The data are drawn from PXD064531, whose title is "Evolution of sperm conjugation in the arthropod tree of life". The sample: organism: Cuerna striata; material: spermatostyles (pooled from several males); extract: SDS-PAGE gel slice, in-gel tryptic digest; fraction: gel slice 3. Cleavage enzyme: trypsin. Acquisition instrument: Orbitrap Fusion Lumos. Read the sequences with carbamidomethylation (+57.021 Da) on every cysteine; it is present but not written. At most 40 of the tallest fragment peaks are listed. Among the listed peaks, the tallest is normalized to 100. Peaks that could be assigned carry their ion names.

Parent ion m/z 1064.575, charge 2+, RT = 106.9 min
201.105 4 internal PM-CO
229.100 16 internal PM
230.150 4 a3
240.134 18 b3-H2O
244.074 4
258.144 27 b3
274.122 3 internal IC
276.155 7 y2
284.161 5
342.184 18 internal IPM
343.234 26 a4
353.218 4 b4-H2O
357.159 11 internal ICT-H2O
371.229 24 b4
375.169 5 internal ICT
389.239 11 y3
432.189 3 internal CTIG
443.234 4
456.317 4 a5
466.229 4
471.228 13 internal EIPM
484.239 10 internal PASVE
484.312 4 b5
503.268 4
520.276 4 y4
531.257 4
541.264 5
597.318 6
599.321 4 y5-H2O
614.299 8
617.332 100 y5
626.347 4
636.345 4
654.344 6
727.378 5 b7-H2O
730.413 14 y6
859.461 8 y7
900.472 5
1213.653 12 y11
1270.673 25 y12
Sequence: LSGIICTIGPASVEIPMIEK, probability 0.99
Modifications: only the fixed ones | Elemental formula: C94H162N22O29S2 | Calculated mass: 2127.1319 Da | Intensity explained: 86% | Cleavages seen: 11 of 19 | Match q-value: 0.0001 | Measured neutral mass: 2127.135 Da | Residues whose order the peaks leave open: L1-G3, C6-I8, P10-V13, E19-K20